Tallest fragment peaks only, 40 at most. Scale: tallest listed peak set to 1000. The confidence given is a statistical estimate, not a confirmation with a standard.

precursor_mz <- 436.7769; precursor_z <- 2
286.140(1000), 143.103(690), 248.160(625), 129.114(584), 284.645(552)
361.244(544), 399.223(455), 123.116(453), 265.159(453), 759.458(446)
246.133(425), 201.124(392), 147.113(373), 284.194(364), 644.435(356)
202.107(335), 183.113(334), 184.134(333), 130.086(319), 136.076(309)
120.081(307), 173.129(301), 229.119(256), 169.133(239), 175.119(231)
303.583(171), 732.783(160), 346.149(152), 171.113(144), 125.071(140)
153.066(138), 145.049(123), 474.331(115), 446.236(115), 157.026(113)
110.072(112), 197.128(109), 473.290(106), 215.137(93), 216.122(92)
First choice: IDGIILTK (very high, 99%)
Modifications: none | Calculated monoisotopic mass: 871.5379 Da | Precursor mass error: +1.6 ppm | Explained intensity: 42% | Residues the ladder does not order: none
Fragment annotation: b3 (286.140), y2 (248.160), y3 (361.244), b4 (399.223), y7 (759.458), a2 (201.124), y1 (147.113), GII internal (284.194), y6 (644.435), y1-NH3 (130.086), b2 (229.119), y4 (474.331)

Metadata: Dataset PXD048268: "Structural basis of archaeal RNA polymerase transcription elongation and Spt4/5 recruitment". Sample: Pyrococcus furiosus. The sample: material: His-tag affinity eluate from cell lysate; genotype: His-tagged rpoD (RNA polymerase subunit D); treatment: pulldown bait: His-tagged RNA polymerase; time: 12 hours growth; medium: half-strength SME with yeast extract, peptone, pyruvate; setting: 95 °C, anaerobic. Digested with trypsin. The peptides were measured on Q Exactive HF.